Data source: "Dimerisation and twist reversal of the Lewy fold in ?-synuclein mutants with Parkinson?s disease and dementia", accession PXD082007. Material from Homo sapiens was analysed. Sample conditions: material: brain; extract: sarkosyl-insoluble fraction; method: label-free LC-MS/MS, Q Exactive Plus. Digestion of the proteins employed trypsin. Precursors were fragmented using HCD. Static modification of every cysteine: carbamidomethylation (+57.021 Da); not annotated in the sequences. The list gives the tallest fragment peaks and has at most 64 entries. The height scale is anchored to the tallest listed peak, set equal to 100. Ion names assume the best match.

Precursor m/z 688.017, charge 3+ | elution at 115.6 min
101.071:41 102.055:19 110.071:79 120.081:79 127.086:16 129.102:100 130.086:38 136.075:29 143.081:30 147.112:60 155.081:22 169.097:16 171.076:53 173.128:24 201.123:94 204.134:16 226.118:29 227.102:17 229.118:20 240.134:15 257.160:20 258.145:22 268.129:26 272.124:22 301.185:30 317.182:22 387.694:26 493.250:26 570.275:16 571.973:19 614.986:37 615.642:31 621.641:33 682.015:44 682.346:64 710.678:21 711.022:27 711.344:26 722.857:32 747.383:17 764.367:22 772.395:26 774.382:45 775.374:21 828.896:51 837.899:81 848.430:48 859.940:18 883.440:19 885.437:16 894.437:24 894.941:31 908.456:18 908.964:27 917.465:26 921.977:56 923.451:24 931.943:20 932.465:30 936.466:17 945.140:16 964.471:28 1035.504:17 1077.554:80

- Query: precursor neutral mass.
  Taking the proton mass 1.00728 off the m/z and then multiplying by 3 gives 2061.029 Da.

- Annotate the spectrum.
  y1 +K 147.112, y6 747.383, y7 +T 848.430, y8^2 +H 493.250, y15^2 917.465, b2 +DL 229.118, b6 764.367, b8 +TV 964.471, b9 +L 1077.554, b12^2 +HTE 722.857, b14^2 +TE 837.899, b15^2 +I 894.437, y1-18 129.102, y1-17 130.086, y2-18 257.160, y2-17 258.145, y15-18^2 908.456, y15-17^2 908.964, b14-18^2 828.896, b15-18^2 885.437, a2 201.123, p-18^3 682.015, p-17^3 682.346, immonium Q 101.071, immonium E 102.055, immonium H 110.071, immonium Y 136.075, b15^2 iso1 894.941

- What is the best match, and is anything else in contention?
  DLDYTRTVLHTETEIQK (confidence 0.99)

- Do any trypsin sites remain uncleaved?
  1 left uncut: after R6.

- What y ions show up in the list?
  y1, y6, y7, y8 and y15.

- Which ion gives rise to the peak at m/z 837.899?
  The m/z 837.899 peak is b14^2, meaning the first 14 residues (DLDYTRTVLHTETE), charge 2+.

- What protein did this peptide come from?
  Guanine nucleotide exchange protein SMCR8 (SMCR8, Q8TEV9), residues 201 to 217.